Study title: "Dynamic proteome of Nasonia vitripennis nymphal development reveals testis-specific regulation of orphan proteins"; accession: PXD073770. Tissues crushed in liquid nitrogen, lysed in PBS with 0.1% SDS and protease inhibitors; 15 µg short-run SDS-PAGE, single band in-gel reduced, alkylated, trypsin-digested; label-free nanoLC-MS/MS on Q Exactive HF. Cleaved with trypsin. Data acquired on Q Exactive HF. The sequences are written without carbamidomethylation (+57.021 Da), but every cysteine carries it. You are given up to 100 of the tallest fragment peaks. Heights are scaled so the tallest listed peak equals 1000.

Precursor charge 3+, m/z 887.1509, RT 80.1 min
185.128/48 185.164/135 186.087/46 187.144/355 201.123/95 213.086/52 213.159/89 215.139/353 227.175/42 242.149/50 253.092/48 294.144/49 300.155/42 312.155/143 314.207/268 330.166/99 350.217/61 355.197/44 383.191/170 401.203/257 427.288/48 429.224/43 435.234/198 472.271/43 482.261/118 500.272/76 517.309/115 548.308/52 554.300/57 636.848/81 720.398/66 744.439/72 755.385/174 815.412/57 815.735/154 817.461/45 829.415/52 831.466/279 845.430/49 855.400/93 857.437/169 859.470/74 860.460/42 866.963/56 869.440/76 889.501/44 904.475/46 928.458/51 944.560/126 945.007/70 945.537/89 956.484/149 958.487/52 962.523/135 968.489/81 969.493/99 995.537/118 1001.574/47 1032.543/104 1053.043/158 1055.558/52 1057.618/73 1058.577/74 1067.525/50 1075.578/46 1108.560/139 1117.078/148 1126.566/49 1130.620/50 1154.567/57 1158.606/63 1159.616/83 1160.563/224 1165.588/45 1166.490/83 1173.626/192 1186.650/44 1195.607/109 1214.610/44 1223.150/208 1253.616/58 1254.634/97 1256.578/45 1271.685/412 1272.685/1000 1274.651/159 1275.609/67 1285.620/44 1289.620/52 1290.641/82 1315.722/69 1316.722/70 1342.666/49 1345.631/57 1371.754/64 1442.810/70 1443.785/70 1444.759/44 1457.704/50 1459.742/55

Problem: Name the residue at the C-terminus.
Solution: R, arginine.

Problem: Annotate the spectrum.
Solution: 187.144 (a2) | 215.139 (b2) | 314.207 (b3) | 427.288 (b4) | 500.272 (internal-KEEL) | 517.309 (y5) | 744.439 (y7) | 831.466 (y8) | 866.963 (y16++) | 944.560 (y9) | 945.007 (y18++) | 958.487 (b18++) | 995.537 (y19++) | 1053.043 (y20++) | 1057.618 (y10) | 1108.560 (y21-NH3++) | 1117.078 (y21++) | 1173.626 (y22++) | 1223.150 (y23++) | 1315.722 (y12) | 1316.722 (y12 13C)

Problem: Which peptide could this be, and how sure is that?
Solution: TIVIQDTGVGMTKEELISNLGTIAR
Probability correct: 99%
Probably mixed in: VIHDNFEIVEGLMTTVHATTATQK [z=3] - 213.159 (b2) | 350.217 (b3) | 855.400 (b7) | 1158.606 (y11) | 1253.616 (b11)